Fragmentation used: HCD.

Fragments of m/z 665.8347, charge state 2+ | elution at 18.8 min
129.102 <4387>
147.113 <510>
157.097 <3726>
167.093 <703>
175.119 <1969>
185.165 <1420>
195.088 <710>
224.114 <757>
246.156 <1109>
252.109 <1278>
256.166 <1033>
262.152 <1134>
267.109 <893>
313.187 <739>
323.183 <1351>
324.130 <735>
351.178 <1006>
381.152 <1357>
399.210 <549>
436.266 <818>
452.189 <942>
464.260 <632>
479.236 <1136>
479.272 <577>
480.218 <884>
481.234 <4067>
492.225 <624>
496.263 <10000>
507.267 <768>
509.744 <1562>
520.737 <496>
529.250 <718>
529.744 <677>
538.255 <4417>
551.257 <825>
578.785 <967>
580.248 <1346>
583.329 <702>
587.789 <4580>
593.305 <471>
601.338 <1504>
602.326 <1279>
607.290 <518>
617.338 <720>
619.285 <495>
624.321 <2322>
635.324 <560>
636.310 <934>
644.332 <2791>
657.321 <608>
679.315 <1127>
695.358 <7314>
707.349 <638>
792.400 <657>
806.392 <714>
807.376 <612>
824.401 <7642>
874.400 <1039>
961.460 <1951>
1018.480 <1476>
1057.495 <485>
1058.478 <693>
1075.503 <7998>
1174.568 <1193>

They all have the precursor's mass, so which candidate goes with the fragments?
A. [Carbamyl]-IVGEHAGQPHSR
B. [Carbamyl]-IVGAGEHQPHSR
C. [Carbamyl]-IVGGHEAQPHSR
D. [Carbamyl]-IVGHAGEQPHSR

Option C: [Carbamyl]-IVGGHEAQPHSR.

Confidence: near certain
Annotation:
- y4, 496.263
- y10, 1075.503
- y7, 824.401
- y6, 695.358
- y11++, 587.789
- y10++, 538.255
- a1, 129.102
- y8++, 481.234
- b1, 157.097
- y5, 624.321
- y1, 175.119
- y8, 961.460
- y9++, 509.744
- y9, 1018.480
- int GGHE, 381.152
- int GGH, 252.109
- y11, 1174.568
- y4-NH3, 479.236
- y2, 262.152
- b2, 256.166
- int VGGH, 351.178
- b6, 636.310
- int HE, 267.109
- b5, 507.267
- b3, 313.187
- int GHE, 324.130
- y10-H2O++, 529.250
- y7-H2O, 806.392
- int GH, 195.088
- int GH-CO, 167.093
- y10-NH3, 1058.478
- y10-NH3++, 529.744
- b7, 707.349
- y7-NH3, 807.376
- prec-NH3++, 657.321
- a5, 479.272
- y3, 399.210
- y5-NH3, 607.290
- y10-H2O, 1057.495